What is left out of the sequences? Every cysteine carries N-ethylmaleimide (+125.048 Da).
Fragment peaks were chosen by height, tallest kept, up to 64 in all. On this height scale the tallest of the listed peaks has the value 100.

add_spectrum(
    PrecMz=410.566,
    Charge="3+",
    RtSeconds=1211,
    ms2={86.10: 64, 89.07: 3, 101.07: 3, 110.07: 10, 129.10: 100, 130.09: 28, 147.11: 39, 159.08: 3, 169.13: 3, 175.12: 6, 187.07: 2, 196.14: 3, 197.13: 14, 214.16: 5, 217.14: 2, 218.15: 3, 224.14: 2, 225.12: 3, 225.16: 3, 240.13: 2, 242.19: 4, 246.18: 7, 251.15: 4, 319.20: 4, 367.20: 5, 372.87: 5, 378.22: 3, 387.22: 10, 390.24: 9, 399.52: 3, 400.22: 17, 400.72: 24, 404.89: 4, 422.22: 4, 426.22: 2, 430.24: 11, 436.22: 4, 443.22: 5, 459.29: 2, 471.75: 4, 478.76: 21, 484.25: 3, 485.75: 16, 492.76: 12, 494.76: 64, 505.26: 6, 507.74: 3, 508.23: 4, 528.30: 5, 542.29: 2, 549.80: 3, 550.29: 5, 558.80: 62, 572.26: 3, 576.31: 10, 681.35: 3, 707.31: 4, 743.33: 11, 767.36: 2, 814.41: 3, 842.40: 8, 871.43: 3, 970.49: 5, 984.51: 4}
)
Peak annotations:
* 147.11 = y1 +K
* 246.18 = y2 +V
* 459.29 = y4 +NV
* 430.24 = y7^2+ +ERD
* 494.76 = y8^2+ +E
* 558.80 = y9^2+ +K
* 372.87 = y9^3+
* 242.19 = b2 +LK
* 443.22 = b7^2+
* 984.51 = b8 +V
* 492.76 = b8^2+
* 542.29 = b9^2+ +V
* 129.10 = y1-H2O
* 130.09 = y1-NH3
* 970.49 = y8-H2O
* 485.75 = y8-H2O^2+
* 549.80 = y9-H2O^2+
* 550.29 = y9-NH3^2+
* 225.16 = b2-NH3
* 484.25 = b8-NH3^2+
* 404.89 = parent-NH3^3+
* 86.10 = imm. L/I
First choice: LKEERDNVVK (0.99)
Mods: none; Molecular formula: C52H92N16O18; Calculated mass: 1228.6776 Da; Bonds covered: 7 of 9; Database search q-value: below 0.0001; Organism: Drosophila melanogaster; Measured neutral mass: 1228.676 Da; Stretches of unproven order: E4-D6

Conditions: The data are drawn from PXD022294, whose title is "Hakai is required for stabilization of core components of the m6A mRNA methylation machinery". Taxon: Drosophila melanogaster. The sample: strain: S2R+; material: cells; genotype: control knockdown (lacZ dsRNA). The peptides result from digestion with trypsin. Instrument and fragmentation method: Q Exactive Plus, HCD.